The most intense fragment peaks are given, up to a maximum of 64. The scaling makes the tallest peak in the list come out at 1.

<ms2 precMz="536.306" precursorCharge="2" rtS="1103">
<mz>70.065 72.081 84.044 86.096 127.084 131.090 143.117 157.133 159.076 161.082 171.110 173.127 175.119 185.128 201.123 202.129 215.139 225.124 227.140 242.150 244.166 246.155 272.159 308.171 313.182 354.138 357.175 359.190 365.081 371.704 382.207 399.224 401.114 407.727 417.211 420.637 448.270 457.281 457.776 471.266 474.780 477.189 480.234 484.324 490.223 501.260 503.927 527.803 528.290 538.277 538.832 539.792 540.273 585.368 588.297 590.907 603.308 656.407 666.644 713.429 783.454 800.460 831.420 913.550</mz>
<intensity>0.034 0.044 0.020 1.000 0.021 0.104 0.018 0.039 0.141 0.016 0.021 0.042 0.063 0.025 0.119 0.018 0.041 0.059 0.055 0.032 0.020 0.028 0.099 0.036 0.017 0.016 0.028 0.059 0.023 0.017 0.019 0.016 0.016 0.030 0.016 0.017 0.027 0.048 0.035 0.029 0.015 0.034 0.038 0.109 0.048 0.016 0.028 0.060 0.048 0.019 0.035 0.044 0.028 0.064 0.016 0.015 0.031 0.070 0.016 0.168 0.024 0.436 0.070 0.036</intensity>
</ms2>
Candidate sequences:
* SAISGATPVLR - confident
Elemental formula: C46H82N14O15
Explained intensity: 68%
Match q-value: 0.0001
Protein: Methionine--tRNA ligase (metG, A0A7L9GG75)
Residues: 175-185
Protein's organism: Pseudomonas taiwanensis
Neutral mass: 1070.597 Da
Stretches of unproven order: S1-A2, P8-L10
Explained peaks: 86.096 (immonium L/I), 800.460 (y8), 713.429 (y7), 159.076 (b2), 201.123 (internal IS), 484.324 (y4), 272.159 (b3), 656.407 (y6), 585.368 (y5), 175.119 (y1), 527.803 (precursor-17^2), 359.190 (b4), 457.281 (y9^2), 72.081 (immonium V), 173.127 (internal IS-28), 157.133 (internal AI-28), 913.550 (y9), 70.065 (immonium P), 448.270 (y9-18^2), 185.128 (internal AI), 244.166 (a3), 588.297 (b7)

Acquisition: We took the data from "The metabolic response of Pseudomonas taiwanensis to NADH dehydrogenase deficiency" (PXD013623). Derived from Pseudomonas taiwanensis. Sample conditions: strain: VLB120; material: cells. The protein sample was treated with trypsin for digestion. Spectra were acquired on 6550 iFunnel Q-TOF LC/MS.